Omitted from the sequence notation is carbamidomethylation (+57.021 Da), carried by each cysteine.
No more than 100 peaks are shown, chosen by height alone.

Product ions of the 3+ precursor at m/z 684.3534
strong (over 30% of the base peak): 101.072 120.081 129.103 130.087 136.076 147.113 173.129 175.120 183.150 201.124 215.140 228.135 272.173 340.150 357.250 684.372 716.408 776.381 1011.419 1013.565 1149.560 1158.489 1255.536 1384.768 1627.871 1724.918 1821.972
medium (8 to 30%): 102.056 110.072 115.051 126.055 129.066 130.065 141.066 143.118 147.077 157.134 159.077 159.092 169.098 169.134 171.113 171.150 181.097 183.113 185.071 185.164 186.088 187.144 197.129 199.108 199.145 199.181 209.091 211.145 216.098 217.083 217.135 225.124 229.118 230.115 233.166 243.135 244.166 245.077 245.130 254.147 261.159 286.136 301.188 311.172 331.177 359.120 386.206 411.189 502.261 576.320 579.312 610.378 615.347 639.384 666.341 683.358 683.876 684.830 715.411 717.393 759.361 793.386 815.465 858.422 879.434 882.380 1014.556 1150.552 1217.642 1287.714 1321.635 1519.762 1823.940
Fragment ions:
m/z 101.072: a2
m/z 102.056: E immonium
m/z 129.066: b2
m/z 136.076: Y immonium
m/z 175.120: y1
m/z 228.135: b3
m/z 272.173: y2
m/z 386.206: b5
m/z 502.261: y4
m/z 615.347: y5
m/z 815.465: y7
m/z 1013.565: y9
m/z 1823.940: y16
Top candidate: GAVSAIQM[Oxidation]TYPTVTLTEPR
Confidence: firm
Mods: oxidation on M8; Calculated monoisotopic mass: 2050.0405 Da; Mass error: -1.0 ppm; Share of listed intensity explained: 15%; Bond coverage: 9 of 18; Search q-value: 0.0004; Source protein: Uncharacterized protein (Tb05.26K5.80, Q57ZX9); Protein positions: 1150-1168; Organism: Trypanosoma brucei; Precursor neutral mass: 2050.038 Da; Order not fixed by the main ion series: G1-A2, S4-A5, I6-Y10, P11-T12, V13-T14, T16-E17

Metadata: Sample from Trypanosoma brucei. The digesting enzyme was trypsin. The peptides were measured on Q Exactive. Multiply charged fragments may be listed at their singly charged m/z, since the data were charge-deconvoluted.